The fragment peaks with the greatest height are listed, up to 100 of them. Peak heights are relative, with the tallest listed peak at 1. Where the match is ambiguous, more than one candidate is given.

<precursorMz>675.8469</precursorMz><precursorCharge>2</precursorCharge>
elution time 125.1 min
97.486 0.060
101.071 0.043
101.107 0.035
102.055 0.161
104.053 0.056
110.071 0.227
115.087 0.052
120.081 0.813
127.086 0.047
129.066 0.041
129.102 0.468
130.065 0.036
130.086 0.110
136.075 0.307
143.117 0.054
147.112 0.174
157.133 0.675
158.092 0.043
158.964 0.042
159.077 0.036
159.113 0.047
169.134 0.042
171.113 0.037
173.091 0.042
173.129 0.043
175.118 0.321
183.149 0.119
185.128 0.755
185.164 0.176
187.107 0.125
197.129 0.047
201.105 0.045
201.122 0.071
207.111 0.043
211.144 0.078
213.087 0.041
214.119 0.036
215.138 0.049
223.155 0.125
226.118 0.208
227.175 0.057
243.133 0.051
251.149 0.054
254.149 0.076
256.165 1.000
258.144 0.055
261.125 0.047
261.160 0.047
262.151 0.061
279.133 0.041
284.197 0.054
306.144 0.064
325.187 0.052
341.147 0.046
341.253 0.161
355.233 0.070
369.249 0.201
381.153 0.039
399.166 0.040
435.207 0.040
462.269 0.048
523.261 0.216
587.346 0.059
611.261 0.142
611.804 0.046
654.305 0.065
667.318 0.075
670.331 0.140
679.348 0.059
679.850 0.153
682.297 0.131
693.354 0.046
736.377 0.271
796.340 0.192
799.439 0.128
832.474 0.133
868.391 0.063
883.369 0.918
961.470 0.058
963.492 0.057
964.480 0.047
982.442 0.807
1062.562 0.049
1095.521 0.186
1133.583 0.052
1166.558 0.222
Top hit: AIAIVSNAC[Methylthio]SSIR, probability 99%
Mods: methylthio (MMTS) blocking on C9
Error: -0.2 ppm
Matched intensity: 49%
Bond coverage: 9 of 12
Taxon: Saccharomyces cerevisiae
Measured neutral mass: 1349.679 Da
Peak labels: [(157.133, "a2"), (158.092, "y1-NH3"), (159.113, "internal VS-CO"), (173.129, "internal SI-CO"), (175.118, "y1"), (185.128, "b2"), (187.107, "internal VS"), (201.122, "internal SI"), (256.165, "b3"), (284.197, "internal AIV"), (341.253, "a4"), (369.249, "b4"), (462.269, "y4"), (611.261, "y5"), (682.297, "y6"), (796.340, "y7"), (883.369, "y8"), (982.442, "y9"), (1095.521, "y10"), (1166.558, "y11")]

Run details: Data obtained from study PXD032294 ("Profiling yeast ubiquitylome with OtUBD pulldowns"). Organism(s): Saccharomyces cerevisiae. Experimental condition: material: whole cell lysate, affinity pulldown eluate; medium: YPD; time: mid-exponential phase. Digestion: trypsin. MS used: Q Exactive.